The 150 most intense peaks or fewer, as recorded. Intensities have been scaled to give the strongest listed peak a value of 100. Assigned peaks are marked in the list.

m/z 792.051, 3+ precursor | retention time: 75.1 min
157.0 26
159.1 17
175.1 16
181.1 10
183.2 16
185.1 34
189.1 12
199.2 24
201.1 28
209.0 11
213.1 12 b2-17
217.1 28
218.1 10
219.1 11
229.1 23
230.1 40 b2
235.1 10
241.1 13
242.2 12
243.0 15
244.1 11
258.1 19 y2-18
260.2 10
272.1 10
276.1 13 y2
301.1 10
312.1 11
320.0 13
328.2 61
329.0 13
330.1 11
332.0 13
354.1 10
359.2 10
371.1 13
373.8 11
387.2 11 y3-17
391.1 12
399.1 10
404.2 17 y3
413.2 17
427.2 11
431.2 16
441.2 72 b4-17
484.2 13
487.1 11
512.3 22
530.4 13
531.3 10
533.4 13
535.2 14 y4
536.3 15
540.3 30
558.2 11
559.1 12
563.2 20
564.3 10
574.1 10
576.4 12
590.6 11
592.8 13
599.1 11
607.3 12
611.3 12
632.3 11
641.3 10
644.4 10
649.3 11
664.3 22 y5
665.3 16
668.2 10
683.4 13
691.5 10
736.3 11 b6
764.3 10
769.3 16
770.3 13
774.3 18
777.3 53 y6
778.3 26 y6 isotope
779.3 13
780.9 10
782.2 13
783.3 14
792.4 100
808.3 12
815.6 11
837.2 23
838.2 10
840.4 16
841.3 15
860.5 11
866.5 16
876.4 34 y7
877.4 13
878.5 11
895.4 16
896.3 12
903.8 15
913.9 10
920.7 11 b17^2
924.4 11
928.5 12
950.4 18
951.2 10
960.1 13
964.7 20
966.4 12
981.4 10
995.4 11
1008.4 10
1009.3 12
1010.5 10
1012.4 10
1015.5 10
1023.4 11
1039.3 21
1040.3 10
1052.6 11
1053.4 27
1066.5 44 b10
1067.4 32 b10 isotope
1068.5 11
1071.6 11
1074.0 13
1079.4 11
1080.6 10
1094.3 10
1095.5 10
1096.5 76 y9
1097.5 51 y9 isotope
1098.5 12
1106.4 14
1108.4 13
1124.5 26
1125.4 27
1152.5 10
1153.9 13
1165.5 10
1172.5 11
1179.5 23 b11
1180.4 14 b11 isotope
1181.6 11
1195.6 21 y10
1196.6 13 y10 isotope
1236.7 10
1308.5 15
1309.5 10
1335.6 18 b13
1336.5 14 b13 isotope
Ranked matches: {"TKPMYDGGTDIVGYVLEMQEK": "99%"}
Modifications: none
Monoisotopic mass: 2373.1232 Da
Bonds covered: 12 of 20
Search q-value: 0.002
Protein match: Titin (TTN, Q8WZ42)
Residues: 30290-30310
Order not shown by the fragments: T1-K2, P3-D6, G7-D10, E20-K21

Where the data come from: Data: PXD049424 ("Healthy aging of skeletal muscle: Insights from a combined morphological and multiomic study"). Sample organism: Homo sapiens. The digestion used trypsin. Recorded with HCD fragmentation (instrument: Orbitrap Fusion Lumos). Low-resolution MS/MS; allow 0.5 m/z on fragment masses.